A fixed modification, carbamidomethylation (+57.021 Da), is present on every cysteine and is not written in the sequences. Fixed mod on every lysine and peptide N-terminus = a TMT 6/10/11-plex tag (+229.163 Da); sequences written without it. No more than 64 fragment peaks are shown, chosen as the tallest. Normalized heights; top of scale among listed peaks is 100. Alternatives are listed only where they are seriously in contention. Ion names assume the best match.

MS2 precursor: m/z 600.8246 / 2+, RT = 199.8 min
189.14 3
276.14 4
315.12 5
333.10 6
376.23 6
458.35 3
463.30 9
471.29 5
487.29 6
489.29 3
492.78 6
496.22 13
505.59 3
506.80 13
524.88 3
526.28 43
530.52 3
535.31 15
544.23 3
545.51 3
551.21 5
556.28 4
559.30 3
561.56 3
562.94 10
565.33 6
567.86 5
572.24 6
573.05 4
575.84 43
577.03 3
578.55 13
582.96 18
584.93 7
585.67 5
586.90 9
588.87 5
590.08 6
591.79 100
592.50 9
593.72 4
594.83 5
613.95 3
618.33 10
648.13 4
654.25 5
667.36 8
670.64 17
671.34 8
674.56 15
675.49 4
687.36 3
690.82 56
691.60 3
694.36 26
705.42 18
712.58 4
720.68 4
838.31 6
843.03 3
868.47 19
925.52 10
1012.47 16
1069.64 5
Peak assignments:
  189.14 y2 +GL
  276.14 y3 +S
  333.10 y4 +G
  496.22 y5 +Y
  471.29 b3 +IGA
  618.33 b4 +F
  705.42 b5 +S
  868.47 b6 +Y
  925.52 b7 +G
  1012.47 b8 +S
  1069.64 b9 +G
  565.33 y6-H2O
  687.36 b5-H2O
  591.79 precursor-H2O²⁺
Interpretation: IGAFSYGSGL
Posterior probability: 0.99
Modified residues: only the fixed ones
Elemental formula: C53[13C]4H86N11[15N]O16
Monoisotopic mass: 1199.6389 Da
Cleavages seen: 7 of 9
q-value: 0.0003
Source protein: Hydroxymethylglutaryl-CoA synthase, mitochondrial (Hmgcs2, P22791)
Location: 407-416
Taxon: Rattus norvegicus
Neutral mass: 1199.635 Da
Termini: one end was not made by the enzyme
Residues whose order the peaks leave open: I1-A3

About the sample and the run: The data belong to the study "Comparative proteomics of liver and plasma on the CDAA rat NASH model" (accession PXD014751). The analysed material came from Rattus norvegicus. Protein cleavage by trypsin. Spectra from Orbitrap Fusion Lumos, fragmentation method CID. Fragments were measured at unit resolution, so match them within 0.5 m/z.